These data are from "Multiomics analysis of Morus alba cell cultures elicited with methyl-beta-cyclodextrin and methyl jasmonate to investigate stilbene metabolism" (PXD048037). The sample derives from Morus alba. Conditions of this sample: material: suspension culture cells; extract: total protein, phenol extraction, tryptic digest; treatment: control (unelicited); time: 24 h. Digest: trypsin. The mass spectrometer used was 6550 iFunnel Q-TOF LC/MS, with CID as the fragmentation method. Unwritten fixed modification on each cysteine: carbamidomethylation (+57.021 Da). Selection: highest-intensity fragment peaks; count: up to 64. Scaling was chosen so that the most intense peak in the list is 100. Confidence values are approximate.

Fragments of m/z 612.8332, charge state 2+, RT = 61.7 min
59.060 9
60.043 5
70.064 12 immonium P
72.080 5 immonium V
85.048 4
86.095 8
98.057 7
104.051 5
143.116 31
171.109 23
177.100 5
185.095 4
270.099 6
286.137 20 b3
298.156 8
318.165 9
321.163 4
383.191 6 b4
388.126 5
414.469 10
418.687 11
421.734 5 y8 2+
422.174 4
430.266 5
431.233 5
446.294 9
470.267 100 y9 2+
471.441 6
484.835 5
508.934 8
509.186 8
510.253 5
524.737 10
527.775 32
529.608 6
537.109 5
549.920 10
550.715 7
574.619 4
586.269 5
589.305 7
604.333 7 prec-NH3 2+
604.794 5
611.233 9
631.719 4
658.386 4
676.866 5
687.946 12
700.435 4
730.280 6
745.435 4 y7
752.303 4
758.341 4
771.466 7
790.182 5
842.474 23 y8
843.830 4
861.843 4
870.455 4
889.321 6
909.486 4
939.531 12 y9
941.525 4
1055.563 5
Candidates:
  VDAPPADKGKAR (70%)
  VADPPADKGKAR (5%)
These differ by one swap of neighbours.